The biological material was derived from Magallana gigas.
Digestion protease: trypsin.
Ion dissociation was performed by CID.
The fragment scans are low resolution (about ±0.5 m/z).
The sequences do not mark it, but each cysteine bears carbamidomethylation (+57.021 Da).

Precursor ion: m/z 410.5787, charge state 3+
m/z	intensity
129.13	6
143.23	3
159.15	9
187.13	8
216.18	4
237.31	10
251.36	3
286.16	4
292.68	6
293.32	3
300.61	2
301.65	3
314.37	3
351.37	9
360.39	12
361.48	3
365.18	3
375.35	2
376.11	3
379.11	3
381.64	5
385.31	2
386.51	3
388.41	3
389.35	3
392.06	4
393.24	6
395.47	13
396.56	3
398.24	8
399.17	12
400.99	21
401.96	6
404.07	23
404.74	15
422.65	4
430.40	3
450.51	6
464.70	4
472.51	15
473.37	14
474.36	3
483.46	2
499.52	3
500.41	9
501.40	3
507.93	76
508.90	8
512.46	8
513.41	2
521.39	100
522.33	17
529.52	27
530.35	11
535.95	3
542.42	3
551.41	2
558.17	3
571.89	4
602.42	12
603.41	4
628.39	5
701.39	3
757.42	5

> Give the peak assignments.
  360.39 y3 +GRK
  237.31 y4(2+) +I
  602.42 y5 +E
  701.39 y6 +V
  351.37 y6(2+)
  400.99 y7(2+) +V
  450.51 y8(2+) +V
  507.93 y9(2+) +D
  216.18 b2 +SK
  430.40 b4 +DV
  529.52 b5 +V
  628.39 b6 +V
  757.42 b7 +E
  404.74 precursor-H2O(3+)
  361.48 y3 13C
  530.35 b5 13C
  603.41 y5 13C

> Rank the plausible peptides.
SKDVVVEIGRK
How sure: high

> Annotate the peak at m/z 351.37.
The ion at m/z 351.37 is y6(2+), corresponding to the last 6 residues (VEIGRK), charge 2+.

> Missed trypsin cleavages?
Cleavage was missed after K2 and R10, for a total of 2.